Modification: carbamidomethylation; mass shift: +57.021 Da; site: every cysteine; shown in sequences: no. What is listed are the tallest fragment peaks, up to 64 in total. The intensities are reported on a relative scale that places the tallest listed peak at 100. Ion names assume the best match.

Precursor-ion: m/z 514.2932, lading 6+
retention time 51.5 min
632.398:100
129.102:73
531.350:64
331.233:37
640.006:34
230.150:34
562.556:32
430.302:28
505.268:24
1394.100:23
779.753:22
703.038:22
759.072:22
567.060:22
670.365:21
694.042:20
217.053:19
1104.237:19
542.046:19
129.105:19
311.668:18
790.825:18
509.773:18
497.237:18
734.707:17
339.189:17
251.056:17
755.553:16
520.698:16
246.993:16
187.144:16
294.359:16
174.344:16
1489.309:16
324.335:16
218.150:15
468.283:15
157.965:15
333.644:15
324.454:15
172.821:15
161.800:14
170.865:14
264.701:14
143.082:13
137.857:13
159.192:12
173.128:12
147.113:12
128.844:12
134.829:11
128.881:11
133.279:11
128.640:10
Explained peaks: y6 632.398; y1-H2O 129.102; y5 531.350; y3 331.233; b2 230.150; y4 430.302; b6²⁺ 339.189; y2 218.150; y1 147.113
Match: TKPHVNVGTIGHVDHGKTTLTAAITTVLAK
How sure: highly likely, 90%
Molecular formula: C136H230N40O41
Calculated mass: 3079.7142 Da
Error: +0.4 ppm
Intensity explained: 33%
Cleavages seen: 8 of 29
Protein match: Elongation factor Tu (tufA, P0A6N3)
Location: 9-38
Taxon: Escherichia coli
Observed mass: 3079.716 Da
Order not shown by the fragments: T1-K2, P3-N6, V7-I24

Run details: Sample from Escherichia coli. Conditions of this sample: material: Fanconi anaemia monoubiquitin ligase complex; extract: SCX fractionation; fraction: SCX 25 to 28. The digestion used trypsin. Instrument used: Q Exactive.